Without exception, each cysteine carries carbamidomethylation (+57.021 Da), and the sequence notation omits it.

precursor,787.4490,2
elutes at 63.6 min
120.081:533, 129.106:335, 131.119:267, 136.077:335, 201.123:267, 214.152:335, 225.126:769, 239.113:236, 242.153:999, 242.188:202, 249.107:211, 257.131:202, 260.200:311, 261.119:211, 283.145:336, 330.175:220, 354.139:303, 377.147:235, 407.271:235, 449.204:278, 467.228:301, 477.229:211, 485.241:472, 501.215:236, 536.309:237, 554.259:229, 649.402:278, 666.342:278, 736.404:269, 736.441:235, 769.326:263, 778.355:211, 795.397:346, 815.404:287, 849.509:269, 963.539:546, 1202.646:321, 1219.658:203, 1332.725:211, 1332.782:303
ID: IQLQQNLSLEFLK, very high
Modified residues: none; Intensity explained: 48%; Bonds covered: 9 of 12; Protein match: E3 ubiquitin-protein ligase TRIM69 (Trim69, Q80X56); Residues: 198-210; Taxon: Mus musculus; Measured neutral mass: 1572.883 Da
Ion assignments: 120.08 = imm F; 201.12 = internal LS; 214.15 = a2; 225.13 = b2-NH3; 242.15 = b2; 242.19 = y2-H2O; 260.20 = y2; 407.27 = y3; 536.31 = y4; 649.40 = y5; 736.44 = y6; 849.51 = y7; 963.54 = y8; 1202.65 = y10-NH3; 1219.66 = y10; 1332.78 = y11

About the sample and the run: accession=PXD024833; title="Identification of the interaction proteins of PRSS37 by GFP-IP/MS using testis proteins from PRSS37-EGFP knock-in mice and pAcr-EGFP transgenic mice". Sampled organism(s): Mus musculus. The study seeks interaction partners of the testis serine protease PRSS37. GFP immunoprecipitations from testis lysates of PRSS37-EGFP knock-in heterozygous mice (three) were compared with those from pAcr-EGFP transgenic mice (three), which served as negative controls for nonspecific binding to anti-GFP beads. Sample conditions: material: testis; genotype: pAcr-EGFP transgenic; extract: anti-GFP immunoprecipitation. The digest was prepared with trypsin. Data acquired on TripleTOF 5600.